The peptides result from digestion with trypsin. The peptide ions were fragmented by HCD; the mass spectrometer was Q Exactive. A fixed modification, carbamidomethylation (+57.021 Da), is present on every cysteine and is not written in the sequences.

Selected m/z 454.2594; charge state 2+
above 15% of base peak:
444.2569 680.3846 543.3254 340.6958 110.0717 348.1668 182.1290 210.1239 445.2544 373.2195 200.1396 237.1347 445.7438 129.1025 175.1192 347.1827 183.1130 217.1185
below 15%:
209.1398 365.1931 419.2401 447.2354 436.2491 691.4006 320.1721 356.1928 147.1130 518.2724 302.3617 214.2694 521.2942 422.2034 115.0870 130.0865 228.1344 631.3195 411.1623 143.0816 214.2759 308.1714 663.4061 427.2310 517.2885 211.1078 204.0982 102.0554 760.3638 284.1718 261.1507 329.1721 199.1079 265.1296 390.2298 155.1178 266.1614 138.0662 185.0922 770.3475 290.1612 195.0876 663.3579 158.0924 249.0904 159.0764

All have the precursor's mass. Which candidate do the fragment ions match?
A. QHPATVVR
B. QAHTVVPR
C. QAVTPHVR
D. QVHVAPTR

D, peptide QVHVAPTR.

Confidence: 0.99
Explained peaks:
  175.12 y1
  373.22 y3
  444.26 y4
  543.33 y5
  680.38 y6
  340.70 y6++
  390.23 y7++
  228.13 b2
  365.19 b3
  158.09 y1-NH3
  356.19 y3-NH3
  427.23 y4-NH3
  663.36 y6-NH3
  210.12 b2-H2O
  211.11 b2-NH3
  347.18 b3-H2O
  348.17 b3-NH3
  447.24 b4-NH3
  517.29 b5-H2O
  518.27 b5-NH3
  200.14 a2
  445.25 precursor-H2O++
  445.74 precursor-NH3++
  199.11 PT internal
  209.14 VH-CO internal
  237.13 VH internal
  308.17 HVA internal
  110.07 H immonium